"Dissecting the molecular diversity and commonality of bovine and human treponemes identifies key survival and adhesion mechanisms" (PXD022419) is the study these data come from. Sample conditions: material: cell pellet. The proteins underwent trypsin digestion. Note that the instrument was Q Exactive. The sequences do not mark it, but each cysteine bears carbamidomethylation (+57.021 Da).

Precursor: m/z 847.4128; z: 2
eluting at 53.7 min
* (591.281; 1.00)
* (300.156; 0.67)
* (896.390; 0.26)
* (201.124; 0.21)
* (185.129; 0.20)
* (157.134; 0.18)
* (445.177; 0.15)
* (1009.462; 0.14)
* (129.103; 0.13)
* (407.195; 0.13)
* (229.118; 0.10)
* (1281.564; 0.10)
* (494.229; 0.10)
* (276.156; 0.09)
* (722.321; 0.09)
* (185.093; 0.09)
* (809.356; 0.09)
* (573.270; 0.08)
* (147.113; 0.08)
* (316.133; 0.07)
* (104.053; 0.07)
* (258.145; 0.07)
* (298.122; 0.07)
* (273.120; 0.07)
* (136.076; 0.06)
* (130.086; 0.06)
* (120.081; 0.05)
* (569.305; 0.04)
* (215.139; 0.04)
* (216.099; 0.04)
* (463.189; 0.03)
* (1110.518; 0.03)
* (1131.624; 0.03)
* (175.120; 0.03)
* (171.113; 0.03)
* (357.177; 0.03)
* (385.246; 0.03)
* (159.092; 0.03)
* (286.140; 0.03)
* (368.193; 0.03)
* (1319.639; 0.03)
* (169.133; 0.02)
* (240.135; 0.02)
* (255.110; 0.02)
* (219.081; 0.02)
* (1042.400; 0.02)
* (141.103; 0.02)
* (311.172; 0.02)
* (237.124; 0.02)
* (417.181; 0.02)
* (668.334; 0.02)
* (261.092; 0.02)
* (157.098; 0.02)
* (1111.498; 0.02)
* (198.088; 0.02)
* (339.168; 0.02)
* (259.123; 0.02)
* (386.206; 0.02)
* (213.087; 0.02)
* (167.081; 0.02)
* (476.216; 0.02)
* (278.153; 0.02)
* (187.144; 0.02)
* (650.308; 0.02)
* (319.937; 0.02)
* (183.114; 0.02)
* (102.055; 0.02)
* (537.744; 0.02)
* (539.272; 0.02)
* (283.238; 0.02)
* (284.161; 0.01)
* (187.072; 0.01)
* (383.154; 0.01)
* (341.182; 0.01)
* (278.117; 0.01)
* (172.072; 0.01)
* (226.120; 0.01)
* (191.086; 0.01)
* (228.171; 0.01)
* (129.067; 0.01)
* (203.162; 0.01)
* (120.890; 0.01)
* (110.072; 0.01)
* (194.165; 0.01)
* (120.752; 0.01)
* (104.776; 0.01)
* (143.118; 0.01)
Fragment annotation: 147.113 is y1; 276.156 is y2; 407.195 is y3; 494.229 is y4; 591.281 is y5; 722.321 is y6; 809.356 is y7; 896.390 is y8; 1009.462 is y9; 1110.518 is y10; 185.129 is b2; 300.156 is b3; 129.103 is y1-H2O; 130.086 is y1-NH3; 258.145 is y2-H2O; 476.216 is y4-H2O; 573.270 is y5-H2O; 668.334 is b7-NH3; 157.134 is a2; 143.118 is int LG-CO; 157.098 is int PS-CO; 167.081 is int PS-H2O; 171.113 is int LG; 172.072 is int GN; 183.114 is int IS-H2O; 185.093 is int PS; 187.072 is int AD; 187.144 is int TI-CO; 191.086 is int SM-CO; 198.088 is int NT-H2O; 201.124 is int IS; 215.139 is int TI; 216.099 is int NT; 219.081 is int SM; 229.118 is int DL; 255.110 is int GNT-H2O; 261.092 is int ME; 273.120 is int GNT; 286.140 is int DLG; 298.122 is int SMP-H2O; 316.133 is int SMP; 357.177 is int ADLG; 386.206 is int LGNT; 445.177 is int PSME; 102.055 is immonium E; 104.053 is immonium M
Shortlist:
1. LADLGNTISSMPSMEK - 0.99
Modified residues: none
Chemical formula: C70H120N18O26S2
Error: +2.8 ppm
Residues whose order the peaks leave open: L1-A2, L4-N6